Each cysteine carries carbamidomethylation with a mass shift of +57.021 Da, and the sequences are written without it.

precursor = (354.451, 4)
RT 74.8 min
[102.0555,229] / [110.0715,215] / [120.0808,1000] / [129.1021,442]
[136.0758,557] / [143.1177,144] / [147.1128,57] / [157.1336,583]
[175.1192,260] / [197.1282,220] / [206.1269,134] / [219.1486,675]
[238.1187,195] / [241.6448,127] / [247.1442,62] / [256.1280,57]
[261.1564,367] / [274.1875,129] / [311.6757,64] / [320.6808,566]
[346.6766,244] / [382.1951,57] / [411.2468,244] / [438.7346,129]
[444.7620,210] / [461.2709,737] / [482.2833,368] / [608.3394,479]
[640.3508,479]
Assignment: KLGYAEIGTAHVR (90%)
Modified residues: none
Elemental formula: C63H103N19O18
Monoisotopic mass: 1413.7728 Da
Cleavages seen: 5 of 12
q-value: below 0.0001
Protein's organism: Pseudomonas putida
Peak labels: 175.1192 [y1], 274.1875 [y2], 411.2468 [y3], 206.1269 [y3²⁺], 482.2833 [y4], 241.6448 [y4²⁺], 640.3508 [y6], 320.6808 [y6²⁺], 311.6757 [y6-H2O²⁺], 102.0555 [immonium E], 110.0715 [immonium H], 136.0758 [immonium Y]

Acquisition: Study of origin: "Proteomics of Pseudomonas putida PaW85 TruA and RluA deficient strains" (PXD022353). Sample species: Pseudomonas putida KT2440. Experimental condition: strain: PaW85 (KT2440 isogenic); material: whole cells; genotype: wild type; medium: M9 glucose + casamino acids; time: mid-log phase. Digestion enzyme: trypsin. Which instrument? LTQ Orbitrap XL.